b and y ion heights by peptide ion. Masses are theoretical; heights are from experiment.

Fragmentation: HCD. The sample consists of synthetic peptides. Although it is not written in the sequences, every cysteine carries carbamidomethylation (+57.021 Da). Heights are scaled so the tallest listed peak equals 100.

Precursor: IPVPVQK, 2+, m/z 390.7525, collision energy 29
(147.113, 2) "y1"
(211.144, 7) "b2"
(236.150, 4) "y4++"
(275.171, 11) "y2"
(285.684, 1) "y5++"
(310.213, 1) "b3"
(334.211, 26) "y6++"
(374.240, 3) "y3"
(407.265, 1) "b4"
(471.293, 100) "y4"
(570.361, 12) "y5"
(667.414, 22) "y6"

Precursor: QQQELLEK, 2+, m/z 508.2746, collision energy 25
(147.113, 52) "y1"
(257.124, 22) "b2"
(276.155, 73) "y2"
(380.216, 22) "y6++"
(385.183, 5) "b3"
(389.239, 85) "y3"
(444.245, 3) "y7++"
(502.324, 67) "y4"
(514.226, 3) "b4"
(627.310, 3) "b5"
(631.366, 69) "y5"
(740.394, 4) "b6"
(759.425, 100) "y6"
(869.436, 6) "b7"
(887.483, 8) "y7"

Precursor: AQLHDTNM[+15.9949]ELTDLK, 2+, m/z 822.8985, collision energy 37
(147.113, 64) "y1"
(200.103, 100) "b2"
(260.197, 87) "y2"
(313.187, 10) "b3"
(375.224, 23) "y3"
(390.685, 3) "b7++"
(433.220, 1) "y7++"
(450.246, 20) "b4"
(464.203, 10) "b8++"
(476.271, 29) "y4"
(528.724, 6) "b9++"
(565.273, 24) "b5"
(589.356, 17) "y5"
(635.790, 1) "b11++"
(666.321, 12) "b6"
(666.809, 9) "y11++"
(718.398, 6) "y6"
(723.351, 2) "y12++"
(780.363, 18) "b7"
(865.434, 1) "y7"
(927.399, 9) "b8"
(979.477, 2) "y8"
(1056.442, 18) "b9"
(1080.524, 8) "y9"
(1169.526, 4) "b10"
(1195.551, 9) "y10"
(1332.610, 3) "y11"
(1385.600, 4) "b12"

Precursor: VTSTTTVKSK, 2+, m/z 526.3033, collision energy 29
(147.113, 23) "y1"
(201.123, 52) "b2"
(234.145, 17) "y2"
(332.205, 5) "y6++"
(362.240, 6) "y3"
(426.245, 27) "y8++"
(461.308, 5) "y4"
(476.769, 43) "y9++"
(562.356, 14) "y5"
(663.404, 24) "y6"
(764.451, 22) "y7"
(851.483, 100) "y8"
(952.531, 30) "y9"

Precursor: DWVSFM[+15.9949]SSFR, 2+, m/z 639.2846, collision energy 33
(175.119, 8) "y1"
(302.114, 100) "b2"
(322.187, 3) "y2"
(395.681, 4) "y6++"
(401.182, 7) "b3"
(409.219, 4) "y3"
(439.197, 1) "y7++"
(488.214, 2) "b4"
(488.731, 1) "y8++"
(496.251, 12) "y4"
(643.287, 13) "y5"
(790.355, 17) "y6"
(877.387, 71) "y7"
(976.456, 36) "y8"

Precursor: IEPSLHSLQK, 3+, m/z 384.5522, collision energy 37
(147.113, 100) "y1"
(243.134, 55) "b2"
(275.171, 47) "y2"
(306.677, 37) "y5++"
(339.184, 29) "b6++"
(388.255, 30) "y3"
(455.261, 7) "y8++"
(475.287, 96) "y4"
(612.346, 92) "y5"
(725.430, 21) "y6"
(812.462, 58) "y7"

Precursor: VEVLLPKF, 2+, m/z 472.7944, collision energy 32
(166.086, 3) "y1"
(229.118, 72) "b2"
(252.663, 1) "y4++"
(294.181, 14) "y2"
(309.205, 1) "y5++"
(328.187, 12) "b3"
(358.739, 1) "y6++"
(391.234, 100) "y3"
(441.271, 3) "b4"
(504.318, 22) "y4"
(617.402, 12) "y5"
(716.471, 20) "y6"
(845.513, 9) "y7"

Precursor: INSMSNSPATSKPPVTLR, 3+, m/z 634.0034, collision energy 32
(175.119, 13) "y1"
(228.134, 38) "b2"
(288.203, 2) "y2"
(293.190, 2) "y5++"
(315.166, 20) "b3"
(341.716, 17) "y6++"
(389.251, 6) "y3"
(446.207, 1) "b4"
(499.803, 3) "y9++"
(535.322, 2) "y10++"
(583.848, 43) "y11++"
(585.372, 14) "y5"
(627.364, 20) "y12++"
(682.425, 100) "y6"
(684.386, 15) "y13++"
(727.902, 53) "y14++"
(756.380, 2) "b15++"
(793.422, 22) "y15++"
(810.520, 9) "y7"
(836.938, 43) "y16++"
(893.959, 21) "y17++"
(897.552, 12) "y8"
(998.599, 10) "y9"
(1069.636, 5) "y10"
(1166.689, 22) "y11"
(1253.721, 4) "y12"
(1367.764, 2) "y13"
(1454.796, 2) "y14"